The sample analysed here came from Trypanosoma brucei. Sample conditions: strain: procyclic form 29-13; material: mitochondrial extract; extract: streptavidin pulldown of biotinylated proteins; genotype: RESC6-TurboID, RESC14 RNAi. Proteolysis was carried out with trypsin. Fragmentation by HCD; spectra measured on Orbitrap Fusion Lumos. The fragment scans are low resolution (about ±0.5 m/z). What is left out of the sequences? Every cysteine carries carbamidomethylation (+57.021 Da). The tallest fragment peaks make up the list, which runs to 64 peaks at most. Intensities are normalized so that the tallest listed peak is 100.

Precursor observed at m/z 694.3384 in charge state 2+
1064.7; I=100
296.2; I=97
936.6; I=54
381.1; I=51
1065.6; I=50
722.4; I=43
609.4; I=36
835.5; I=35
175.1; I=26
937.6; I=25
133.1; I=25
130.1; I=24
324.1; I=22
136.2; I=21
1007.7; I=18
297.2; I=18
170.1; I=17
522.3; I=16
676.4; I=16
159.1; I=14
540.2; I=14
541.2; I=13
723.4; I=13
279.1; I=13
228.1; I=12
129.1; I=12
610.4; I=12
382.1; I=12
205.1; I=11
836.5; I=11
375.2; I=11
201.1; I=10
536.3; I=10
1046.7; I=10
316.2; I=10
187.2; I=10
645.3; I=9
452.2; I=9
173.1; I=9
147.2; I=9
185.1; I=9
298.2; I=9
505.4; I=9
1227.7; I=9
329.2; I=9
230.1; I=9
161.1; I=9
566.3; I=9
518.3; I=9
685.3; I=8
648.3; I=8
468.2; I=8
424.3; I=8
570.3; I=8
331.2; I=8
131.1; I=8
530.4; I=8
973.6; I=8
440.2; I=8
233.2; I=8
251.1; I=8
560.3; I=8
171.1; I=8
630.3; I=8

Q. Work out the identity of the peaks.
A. 175.1 -> y1; 375.2 -> y3; 522.3 -> y4; 609.4 -> y5; 722.4 -> y6; 835.5 -> y7; 936.6 -> y8; 1007.7 -> y9; 1064.7 -> y10; 1227.7 -> y11; 324.1 -> b2; 381.1 -> b3; 452.2 -> b4; 648.3 -> b6-H2O; 133.1 -> a1; 296.2 -> a2; 424.3 -> a4; 685.3 -> p-H2O++; 136.2 -> immonium Y; 382.1 -> b3 13C; 610.4 -> y5 13C; 723.4 -> y6 13C; 836.5 -> y7 13C; 937.6 -> y8 13C; 1065.6 -> y10 13C

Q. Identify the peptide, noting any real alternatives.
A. CYGATLLSFAER 0.99

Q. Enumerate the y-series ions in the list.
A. y1, y3, y4, y5, y6, y7, y8, y9, y10 and y11.